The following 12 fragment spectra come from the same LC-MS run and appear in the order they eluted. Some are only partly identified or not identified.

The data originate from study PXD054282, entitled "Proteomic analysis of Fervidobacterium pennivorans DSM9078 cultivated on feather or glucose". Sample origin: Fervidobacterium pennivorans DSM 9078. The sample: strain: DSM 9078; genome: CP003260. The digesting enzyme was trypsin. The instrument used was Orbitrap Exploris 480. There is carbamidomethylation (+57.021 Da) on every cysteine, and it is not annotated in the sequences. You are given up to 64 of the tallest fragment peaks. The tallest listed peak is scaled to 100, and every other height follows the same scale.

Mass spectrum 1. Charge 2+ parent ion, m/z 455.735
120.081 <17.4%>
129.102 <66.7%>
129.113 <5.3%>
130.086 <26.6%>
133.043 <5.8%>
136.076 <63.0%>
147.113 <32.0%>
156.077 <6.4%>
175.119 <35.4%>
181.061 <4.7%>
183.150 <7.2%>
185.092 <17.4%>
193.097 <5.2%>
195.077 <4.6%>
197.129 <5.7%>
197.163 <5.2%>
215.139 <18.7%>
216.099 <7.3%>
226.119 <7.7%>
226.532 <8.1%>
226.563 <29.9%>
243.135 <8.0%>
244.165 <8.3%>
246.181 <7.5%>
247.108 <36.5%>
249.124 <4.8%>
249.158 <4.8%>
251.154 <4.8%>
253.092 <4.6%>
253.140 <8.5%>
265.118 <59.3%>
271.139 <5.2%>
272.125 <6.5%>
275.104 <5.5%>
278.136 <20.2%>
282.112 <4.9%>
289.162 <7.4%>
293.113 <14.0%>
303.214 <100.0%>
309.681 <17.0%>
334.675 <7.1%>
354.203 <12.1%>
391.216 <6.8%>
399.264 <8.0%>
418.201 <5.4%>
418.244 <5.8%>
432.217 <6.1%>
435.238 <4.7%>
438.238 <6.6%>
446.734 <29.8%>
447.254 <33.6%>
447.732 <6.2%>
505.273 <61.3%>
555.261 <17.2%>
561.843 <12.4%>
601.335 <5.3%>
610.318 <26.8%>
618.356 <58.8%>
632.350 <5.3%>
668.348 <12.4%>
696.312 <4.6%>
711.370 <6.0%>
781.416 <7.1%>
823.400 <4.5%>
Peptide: EYLSDKR
Posterior probability: 0.95
Other contenders: n/a
Observed mass: 909.455 Da
Order not fixed by the main ion series: none
Fragment annotation: y1 +R 175.119, y2 +K 303.214, y3 +D 418.244, y4 +S 505.273, y4²⁺ 253.140, y5 +L 618.356, y5²⁺ 309.681, y6 +Y 781.416, y6²⁺ 391.216, b2 +EY 293.113, y5-NH3 601.335, b2-H2O 275.104, a2 265.118, parent-H2O²⁺ 446.734, immonium R 129.113, immonium Y 136.076

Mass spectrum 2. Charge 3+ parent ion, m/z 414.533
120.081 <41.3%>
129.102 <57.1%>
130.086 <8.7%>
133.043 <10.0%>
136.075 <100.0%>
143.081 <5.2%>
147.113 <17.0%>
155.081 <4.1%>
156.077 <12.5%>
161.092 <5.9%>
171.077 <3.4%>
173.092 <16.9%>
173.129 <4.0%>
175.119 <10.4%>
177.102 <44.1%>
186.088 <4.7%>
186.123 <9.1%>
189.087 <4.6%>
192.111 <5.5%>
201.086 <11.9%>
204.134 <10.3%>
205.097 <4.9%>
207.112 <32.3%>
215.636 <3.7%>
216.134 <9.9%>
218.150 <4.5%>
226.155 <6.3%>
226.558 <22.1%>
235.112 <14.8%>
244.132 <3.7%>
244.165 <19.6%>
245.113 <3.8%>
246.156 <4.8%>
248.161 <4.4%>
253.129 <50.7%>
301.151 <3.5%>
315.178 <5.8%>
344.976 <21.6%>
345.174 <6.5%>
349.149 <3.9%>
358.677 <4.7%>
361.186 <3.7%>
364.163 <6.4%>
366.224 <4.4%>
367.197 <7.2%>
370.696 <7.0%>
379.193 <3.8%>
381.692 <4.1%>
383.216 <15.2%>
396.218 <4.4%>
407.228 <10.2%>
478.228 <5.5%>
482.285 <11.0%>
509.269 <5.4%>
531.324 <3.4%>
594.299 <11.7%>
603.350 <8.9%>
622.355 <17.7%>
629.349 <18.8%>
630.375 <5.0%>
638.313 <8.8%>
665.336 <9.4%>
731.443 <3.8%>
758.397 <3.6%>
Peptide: SKELCEQYGK
Posterior probability: 0.45
Other contenders: n/a
Observed mass: 1240.577 Da
Fragment annotation: y1 +K 147.113, y2 +G 204.134, y3 +Y 367.197, b2 +SK 216.134, b3 +E 345.174, b3²⁺ 173.092, y1-H2O 129.102, y1-NH3 130.086, y2-H2O 186.123, y4-NH3 478.228, QYG internal 349.149, immonium C(cam) 133.043, immonium Y 136.075

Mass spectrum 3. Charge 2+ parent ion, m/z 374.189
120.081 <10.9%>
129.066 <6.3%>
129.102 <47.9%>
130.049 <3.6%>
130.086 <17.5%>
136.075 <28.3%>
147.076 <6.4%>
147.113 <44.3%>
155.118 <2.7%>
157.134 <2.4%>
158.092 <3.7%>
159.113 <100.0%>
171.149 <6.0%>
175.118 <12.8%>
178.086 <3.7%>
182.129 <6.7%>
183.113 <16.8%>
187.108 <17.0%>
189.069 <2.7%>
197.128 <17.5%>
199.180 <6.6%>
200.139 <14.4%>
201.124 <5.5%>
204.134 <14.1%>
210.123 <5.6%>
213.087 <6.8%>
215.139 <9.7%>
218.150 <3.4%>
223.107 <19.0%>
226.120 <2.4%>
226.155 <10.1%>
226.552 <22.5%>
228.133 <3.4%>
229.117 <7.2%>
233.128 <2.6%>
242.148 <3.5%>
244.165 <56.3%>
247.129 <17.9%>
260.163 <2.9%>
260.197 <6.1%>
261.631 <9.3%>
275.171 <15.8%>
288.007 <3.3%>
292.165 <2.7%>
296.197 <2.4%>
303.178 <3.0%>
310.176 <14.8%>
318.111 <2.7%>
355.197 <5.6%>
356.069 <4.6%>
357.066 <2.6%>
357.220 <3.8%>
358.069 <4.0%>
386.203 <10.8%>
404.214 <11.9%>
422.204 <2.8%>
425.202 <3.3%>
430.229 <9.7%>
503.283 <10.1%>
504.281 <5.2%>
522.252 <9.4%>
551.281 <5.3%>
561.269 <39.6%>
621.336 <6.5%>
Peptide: SVMGEPK
Posterior probability: 0.40
Other contenders: n/a
Observed mass: 746.363 Da
Fragment annotation: y1 +K 147.113, y2 +P 244.165, y4 +GE 430.229, y5 +M 561.269, b2 +SV 187.108, y1-H2O 129.102, y1-NH3 130.086, y2-H2O 226.155, y3-H2O 355.197, a2 159.113, MGE internal 318.111

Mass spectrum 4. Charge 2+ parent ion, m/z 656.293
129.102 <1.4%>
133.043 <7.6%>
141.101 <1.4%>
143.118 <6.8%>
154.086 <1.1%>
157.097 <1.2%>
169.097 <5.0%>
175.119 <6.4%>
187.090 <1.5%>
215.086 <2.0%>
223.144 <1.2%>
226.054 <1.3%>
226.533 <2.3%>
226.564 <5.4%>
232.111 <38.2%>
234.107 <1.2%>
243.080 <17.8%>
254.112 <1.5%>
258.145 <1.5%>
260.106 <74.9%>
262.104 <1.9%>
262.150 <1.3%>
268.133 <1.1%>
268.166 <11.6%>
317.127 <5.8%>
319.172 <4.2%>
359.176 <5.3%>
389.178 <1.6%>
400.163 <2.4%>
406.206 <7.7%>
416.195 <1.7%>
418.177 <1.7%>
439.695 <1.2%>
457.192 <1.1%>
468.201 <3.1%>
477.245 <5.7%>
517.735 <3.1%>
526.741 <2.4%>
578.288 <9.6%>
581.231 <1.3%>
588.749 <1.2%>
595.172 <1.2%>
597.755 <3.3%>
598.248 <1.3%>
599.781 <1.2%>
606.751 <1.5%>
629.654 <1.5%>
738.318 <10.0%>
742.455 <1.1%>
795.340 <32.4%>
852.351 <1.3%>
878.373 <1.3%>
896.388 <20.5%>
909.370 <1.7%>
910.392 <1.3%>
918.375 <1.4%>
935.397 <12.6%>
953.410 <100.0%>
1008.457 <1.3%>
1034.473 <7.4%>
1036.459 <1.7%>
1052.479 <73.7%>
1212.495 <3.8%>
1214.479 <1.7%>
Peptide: unidentified
Observed mass: 1310.571 Da

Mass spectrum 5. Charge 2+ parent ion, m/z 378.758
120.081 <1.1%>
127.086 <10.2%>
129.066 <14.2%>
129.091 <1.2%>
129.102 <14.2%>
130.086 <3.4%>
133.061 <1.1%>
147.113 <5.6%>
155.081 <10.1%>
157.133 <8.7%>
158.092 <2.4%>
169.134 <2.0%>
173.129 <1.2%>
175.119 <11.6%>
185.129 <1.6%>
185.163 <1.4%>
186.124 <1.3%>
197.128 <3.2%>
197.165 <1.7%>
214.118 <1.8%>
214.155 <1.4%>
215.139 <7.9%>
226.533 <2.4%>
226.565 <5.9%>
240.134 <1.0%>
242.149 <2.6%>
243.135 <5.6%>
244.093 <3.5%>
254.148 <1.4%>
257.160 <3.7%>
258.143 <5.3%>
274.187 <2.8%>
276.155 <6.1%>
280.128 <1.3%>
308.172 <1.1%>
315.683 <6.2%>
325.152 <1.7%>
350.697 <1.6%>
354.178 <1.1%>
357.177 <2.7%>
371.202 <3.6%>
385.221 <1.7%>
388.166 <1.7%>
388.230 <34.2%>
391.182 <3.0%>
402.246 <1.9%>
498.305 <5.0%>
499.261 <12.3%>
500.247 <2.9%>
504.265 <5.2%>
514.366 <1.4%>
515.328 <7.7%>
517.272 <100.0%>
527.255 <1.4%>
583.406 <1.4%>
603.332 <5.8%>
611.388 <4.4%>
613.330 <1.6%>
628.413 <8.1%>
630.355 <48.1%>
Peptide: none found
Observed mass: 755.501 Da

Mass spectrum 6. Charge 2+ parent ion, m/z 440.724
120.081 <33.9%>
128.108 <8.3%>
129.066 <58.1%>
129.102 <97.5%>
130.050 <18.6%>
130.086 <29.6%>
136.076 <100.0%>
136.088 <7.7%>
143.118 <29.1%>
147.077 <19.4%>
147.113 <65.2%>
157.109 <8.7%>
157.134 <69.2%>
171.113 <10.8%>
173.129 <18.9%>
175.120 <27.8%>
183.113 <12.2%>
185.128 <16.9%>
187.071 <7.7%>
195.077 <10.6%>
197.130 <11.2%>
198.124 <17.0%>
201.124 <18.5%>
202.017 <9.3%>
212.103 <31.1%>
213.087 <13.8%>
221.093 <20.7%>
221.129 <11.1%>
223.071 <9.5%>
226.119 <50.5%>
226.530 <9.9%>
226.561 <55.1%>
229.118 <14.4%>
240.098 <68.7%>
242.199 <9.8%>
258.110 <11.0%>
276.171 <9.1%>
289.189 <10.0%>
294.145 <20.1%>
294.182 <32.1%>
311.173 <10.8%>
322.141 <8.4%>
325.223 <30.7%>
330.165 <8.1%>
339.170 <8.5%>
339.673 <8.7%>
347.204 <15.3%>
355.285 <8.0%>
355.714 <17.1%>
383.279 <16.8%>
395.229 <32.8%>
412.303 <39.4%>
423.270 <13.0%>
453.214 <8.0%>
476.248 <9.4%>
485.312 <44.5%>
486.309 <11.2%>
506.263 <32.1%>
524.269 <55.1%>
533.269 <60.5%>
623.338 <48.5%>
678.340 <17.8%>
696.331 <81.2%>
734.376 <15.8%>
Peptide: EQVETFK
Posterior probability: 0.95
Other contenders: n/a
Observed mass: 879.433 Da
Order not fixed by the main ion series: E1-Q2
Fragment annotation: y1 +K 147.113, y2 +F 294.182, y3 +T 395.229, y4 +E 524.269, y5 +V 623.338, b2 +EQ 258.110, y1-H2O 129.102, y1-NH3 130.086, y2-H2O 276.171, y4-H2O 506.263, y6-NH3 734.376, b2-H2O 240.098, b3-H2O 339.170, VET internal 330.165, immonium F 120.081

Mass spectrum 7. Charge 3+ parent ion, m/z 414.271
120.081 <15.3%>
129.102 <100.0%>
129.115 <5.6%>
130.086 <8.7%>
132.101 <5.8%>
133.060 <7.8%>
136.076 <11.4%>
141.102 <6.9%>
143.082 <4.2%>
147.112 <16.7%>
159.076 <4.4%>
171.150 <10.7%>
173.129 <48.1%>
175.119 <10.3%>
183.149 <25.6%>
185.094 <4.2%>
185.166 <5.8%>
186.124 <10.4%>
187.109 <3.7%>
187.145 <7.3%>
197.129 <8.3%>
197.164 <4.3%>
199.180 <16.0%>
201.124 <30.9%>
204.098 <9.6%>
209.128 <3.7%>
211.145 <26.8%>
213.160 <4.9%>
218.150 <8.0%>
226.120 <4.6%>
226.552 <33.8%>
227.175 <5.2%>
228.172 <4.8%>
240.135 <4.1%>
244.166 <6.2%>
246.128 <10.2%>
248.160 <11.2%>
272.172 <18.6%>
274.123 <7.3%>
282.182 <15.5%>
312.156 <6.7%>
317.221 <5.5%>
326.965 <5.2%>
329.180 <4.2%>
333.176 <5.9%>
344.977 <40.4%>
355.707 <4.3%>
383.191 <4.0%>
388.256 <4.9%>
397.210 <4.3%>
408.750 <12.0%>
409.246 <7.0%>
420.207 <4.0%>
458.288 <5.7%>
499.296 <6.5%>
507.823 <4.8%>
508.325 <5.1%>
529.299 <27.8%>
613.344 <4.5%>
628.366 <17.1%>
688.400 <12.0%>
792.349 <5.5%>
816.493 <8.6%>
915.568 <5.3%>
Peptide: IIVVKLENGKK
Posterior probability: 0.85
Other contenders: n/a
Observed mass: 1239.791 Da
Order not fixed by the main ion series: L6-K10
Fragment annotation: y1 +K 147.112, y6 688.400, y7 +K 816.493, y7²⁺ 408.750, y8 +V 915.568, y8²⁺ 458.288, y9²⁺ +V 507.823, b2 +II 227.175, y1-H2O 129.102, y1-NH3 130.086, y9-NH3²⁺ 499.296, a2 199.180, y9²⁺ isotope 508.325

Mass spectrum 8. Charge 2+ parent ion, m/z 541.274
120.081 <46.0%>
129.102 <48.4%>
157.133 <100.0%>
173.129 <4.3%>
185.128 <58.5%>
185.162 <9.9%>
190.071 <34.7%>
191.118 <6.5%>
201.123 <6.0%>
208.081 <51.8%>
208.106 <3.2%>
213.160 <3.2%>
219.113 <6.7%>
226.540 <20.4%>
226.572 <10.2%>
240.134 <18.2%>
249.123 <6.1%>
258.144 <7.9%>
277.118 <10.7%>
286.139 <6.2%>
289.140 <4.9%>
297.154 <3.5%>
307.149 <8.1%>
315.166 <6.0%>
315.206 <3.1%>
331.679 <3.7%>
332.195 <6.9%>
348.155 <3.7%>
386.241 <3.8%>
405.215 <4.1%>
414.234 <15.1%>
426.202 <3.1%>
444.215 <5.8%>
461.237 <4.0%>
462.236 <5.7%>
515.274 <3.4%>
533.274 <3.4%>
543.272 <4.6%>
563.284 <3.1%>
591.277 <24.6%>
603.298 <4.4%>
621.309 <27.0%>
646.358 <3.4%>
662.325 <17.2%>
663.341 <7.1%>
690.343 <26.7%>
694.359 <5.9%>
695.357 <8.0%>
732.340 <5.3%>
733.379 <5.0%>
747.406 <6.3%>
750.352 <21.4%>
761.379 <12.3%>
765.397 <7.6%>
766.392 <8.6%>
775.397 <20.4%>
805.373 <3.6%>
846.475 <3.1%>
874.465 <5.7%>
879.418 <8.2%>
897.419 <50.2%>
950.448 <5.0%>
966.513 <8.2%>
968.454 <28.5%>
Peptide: no peptide assigned
Observed mass: 1080.533 Da

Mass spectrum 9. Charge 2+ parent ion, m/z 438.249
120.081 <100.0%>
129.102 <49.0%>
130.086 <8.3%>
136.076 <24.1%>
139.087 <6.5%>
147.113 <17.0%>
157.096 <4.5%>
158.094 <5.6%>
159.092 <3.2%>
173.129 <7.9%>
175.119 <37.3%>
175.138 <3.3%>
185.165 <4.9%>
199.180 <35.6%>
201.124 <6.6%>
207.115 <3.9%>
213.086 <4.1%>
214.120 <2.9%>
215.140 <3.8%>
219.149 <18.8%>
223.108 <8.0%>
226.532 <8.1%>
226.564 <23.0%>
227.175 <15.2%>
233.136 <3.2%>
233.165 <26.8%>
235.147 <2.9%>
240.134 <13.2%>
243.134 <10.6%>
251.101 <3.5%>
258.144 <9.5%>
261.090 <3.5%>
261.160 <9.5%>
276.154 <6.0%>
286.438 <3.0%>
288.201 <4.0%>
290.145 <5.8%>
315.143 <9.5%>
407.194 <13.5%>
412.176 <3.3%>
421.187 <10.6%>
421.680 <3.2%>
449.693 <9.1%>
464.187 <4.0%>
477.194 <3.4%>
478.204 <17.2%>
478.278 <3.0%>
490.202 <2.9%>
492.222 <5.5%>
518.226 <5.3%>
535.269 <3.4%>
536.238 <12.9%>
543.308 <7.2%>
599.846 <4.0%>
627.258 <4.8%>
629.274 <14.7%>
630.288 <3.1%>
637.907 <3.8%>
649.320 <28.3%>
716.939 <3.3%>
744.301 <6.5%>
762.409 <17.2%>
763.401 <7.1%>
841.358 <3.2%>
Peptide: ILIEMEK
Posterior probability: 0.95
Other contenders: n/a
Observed mass: 874.483 Da
Order not fixed by the main ion series: none
Fragment annotation: y1 +K 147.113, y2 +E 276.154, y3 +M 407.194, y4 +E 536.238, y5 +I 649.320, y6 +L 762.409, b2 +IL 227.175, y1-H2O 129.102, y1-NH3 130.086, y2-H2O 258.144, y4-H2O 518.226, a2 199.180

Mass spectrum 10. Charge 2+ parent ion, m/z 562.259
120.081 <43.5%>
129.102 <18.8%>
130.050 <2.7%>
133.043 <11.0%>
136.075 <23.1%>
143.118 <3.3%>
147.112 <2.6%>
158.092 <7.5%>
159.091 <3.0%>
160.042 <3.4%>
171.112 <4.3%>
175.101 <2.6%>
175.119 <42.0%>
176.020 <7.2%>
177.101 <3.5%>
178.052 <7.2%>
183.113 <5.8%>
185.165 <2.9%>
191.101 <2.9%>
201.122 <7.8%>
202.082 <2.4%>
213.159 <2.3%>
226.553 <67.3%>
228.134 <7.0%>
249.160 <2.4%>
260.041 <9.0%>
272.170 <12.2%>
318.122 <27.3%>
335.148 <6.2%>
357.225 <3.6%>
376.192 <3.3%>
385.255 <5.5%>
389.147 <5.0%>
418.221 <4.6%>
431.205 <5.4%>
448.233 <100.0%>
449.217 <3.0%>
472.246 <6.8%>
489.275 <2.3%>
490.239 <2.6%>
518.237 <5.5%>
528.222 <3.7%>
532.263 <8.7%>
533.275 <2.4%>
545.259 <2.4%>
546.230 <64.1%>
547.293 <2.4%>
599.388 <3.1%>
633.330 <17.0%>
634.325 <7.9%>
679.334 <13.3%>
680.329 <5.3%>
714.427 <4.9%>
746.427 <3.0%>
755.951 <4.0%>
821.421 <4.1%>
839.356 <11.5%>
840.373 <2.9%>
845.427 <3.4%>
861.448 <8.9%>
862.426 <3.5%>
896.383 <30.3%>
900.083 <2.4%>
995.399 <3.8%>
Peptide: unassigned
Observed mass: 1122.503 Da

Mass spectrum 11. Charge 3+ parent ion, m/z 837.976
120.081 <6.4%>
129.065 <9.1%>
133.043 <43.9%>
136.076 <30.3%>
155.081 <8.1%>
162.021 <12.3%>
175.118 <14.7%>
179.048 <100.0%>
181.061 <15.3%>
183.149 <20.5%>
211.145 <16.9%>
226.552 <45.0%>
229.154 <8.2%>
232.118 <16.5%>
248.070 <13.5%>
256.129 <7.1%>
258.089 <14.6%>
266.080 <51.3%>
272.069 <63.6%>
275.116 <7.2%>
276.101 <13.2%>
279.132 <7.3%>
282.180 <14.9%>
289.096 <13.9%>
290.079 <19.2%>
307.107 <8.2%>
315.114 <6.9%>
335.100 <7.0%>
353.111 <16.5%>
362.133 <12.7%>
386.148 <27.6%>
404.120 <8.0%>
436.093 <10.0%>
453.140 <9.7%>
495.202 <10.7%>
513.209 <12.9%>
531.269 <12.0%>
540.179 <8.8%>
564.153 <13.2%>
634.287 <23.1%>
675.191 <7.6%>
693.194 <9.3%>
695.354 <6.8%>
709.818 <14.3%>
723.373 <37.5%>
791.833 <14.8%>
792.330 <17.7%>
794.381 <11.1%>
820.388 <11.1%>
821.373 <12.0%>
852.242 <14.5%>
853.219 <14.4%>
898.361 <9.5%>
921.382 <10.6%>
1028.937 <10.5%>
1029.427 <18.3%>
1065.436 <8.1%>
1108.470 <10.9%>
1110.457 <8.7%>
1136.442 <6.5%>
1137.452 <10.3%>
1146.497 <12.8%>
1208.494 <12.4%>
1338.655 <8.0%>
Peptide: no reliable match
Observed mass: 2510.906 Da

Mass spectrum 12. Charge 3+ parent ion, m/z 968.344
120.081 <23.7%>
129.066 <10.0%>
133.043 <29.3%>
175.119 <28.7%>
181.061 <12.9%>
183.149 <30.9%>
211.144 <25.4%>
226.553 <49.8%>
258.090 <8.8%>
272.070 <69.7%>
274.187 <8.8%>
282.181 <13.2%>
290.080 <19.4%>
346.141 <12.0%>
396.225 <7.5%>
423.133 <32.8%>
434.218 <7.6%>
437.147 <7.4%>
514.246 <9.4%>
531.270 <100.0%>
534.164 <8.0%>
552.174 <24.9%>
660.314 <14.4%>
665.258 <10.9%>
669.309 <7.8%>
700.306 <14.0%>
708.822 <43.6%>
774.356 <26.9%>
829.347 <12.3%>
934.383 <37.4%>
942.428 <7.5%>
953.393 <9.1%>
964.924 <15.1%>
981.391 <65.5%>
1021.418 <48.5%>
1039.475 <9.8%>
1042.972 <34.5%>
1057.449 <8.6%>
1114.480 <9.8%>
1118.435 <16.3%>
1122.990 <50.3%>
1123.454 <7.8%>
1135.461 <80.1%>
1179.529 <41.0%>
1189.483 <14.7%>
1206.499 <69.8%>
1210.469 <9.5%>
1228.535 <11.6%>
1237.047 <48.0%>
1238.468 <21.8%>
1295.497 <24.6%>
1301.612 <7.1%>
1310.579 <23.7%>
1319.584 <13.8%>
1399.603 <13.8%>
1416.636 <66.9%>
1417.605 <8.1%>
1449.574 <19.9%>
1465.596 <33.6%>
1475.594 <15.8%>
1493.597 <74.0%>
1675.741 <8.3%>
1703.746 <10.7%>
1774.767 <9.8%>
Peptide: unassigned
Observed mass: 2902.010 Da